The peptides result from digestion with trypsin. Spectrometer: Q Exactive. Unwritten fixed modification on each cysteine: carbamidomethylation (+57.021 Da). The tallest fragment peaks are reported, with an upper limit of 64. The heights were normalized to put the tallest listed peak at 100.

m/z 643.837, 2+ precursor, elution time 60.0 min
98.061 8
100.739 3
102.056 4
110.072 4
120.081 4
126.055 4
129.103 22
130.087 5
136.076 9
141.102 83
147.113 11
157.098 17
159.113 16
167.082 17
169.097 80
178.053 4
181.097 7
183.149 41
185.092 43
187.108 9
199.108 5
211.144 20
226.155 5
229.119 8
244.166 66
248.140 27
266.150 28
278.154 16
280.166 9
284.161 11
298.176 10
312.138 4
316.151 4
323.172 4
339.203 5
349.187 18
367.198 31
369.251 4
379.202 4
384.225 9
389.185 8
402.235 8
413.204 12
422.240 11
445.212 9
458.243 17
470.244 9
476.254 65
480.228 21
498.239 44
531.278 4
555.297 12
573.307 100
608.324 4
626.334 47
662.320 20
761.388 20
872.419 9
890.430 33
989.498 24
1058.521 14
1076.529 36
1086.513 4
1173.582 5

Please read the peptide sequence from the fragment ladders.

Precursor record: m/z 643.837 | charge 2+ | neutral mass 1285.659 Da.

y ladder, starting at 19.018 for water plus a proton, read from the C-terminus:
y1 147.113: +128.095 = K
y2 244.166: +97.053 = P
y4 402.235: +158.069 = possibly A + S, or G + T
y5 531.278: +129.043 = E
y6 662.320: +131.042 = M
y7 761.388: +99.068 = V
y8 890.430: +129.042 = E
y9 989.498: +99.068 = V
y10 1076.529: +87.031 = S
y11 1173.582: +97.053 = P
End of the y ladder to MH+: 113.08 = L/I

b ladder as read from the N-terminus, with a proton (1.007) as the base:
b2 211.144: +210.137 = possibly L/I + P
b3 298.176: +87.032 = S

From these steps alone: LPSVEVME<158.069>PK. L stands for leucine or isoleucine, which have the same mass.

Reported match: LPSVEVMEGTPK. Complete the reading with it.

- GT: calculated 158.069, observed 158.069
Its calculated mass is 1285.659 Da, and the precursor gives 1285.659.

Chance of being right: 99%
Peak assignments: y2 (244.166), a2 (183.149), y10 (1076.529), y8 (890.430), internal PSV-H2O (266.150), y9 (989.498), y1-H2O (129.103), y6 (662.320), b2 (211.144), y7 (761.388), y10-H2O (1058.521), internal PSVE (413.204), internal PSV (284.161), y1 (147.113), b3 (298.176), y4-H2O (384.225), b3-H2O (280.166), y8-H2O (872.419), y4 (402.235), y1-NH3 (130.087), y2-H2O (226.155), y11 (1173.582), immonium E (102.056), y5 (531.278), internal SVE (316.151)